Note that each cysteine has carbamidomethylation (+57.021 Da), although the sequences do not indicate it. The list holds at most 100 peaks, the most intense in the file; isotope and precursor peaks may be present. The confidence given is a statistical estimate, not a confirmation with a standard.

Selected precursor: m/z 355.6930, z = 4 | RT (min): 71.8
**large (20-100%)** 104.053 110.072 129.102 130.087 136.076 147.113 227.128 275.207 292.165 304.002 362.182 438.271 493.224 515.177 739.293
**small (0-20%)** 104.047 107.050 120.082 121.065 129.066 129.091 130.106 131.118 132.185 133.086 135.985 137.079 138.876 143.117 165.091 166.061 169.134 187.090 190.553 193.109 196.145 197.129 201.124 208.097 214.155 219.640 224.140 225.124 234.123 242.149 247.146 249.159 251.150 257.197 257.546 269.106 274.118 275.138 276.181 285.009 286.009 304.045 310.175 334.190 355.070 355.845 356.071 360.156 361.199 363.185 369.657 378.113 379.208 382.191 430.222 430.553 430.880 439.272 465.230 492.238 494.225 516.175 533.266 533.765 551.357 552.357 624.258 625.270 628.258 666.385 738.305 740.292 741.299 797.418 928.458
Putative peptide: LQIHMMDLYKK (99%)
Elemental formula: C64H106N16O16S2
Precursor error: +1.0 ppm
Share of listed intensity explained: 47%
Bonds covered: 9 of 10
Protein match: Membrane protein insertase YidC (yidC, A0AAI8MNE4)
Location: 433-443
Peak assignments: imm. M = 104.053, imm. H = 110.072, y1-H2O = 129.102, y1-NH3 = 130.087, y1-H2O isotope = 130.106, imm. Y = 136.076, imm. Y isotope = 137.079, y1 = 147.113, a2 = 214.155, y3++ = 219.640, b2-H2O = 224.140, b2-NH3 = 225.124, b2 = 242.149, y2-H2O = 257.197, y2 = 275.207, y4++ = 276.181, MDL internal = 360.156, MMD internal = 378.113, QIH internal = 379.208, IHM internal = 382.191, y3 = 438.271, y3 isotope = 439.272, HMMD internal = 515.177, y8++ = 533.266, y8++ isotope = 533.765, y4 = 551.357, y4 isotope = 552.357, y5 = 666.385, y6 = 797.418, y7 = 928.458

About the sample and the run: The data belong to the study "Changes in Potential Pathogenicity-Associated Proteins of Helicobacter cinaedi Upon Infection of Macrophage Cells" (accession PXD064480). The sample originates from Helicobacter cinaedi CCUG 18818 = ATCC BAA-847. Experimental condition: strain: ATCC BAA-847. The protease used was trypsin. Spectrometer: Q Exactive HF.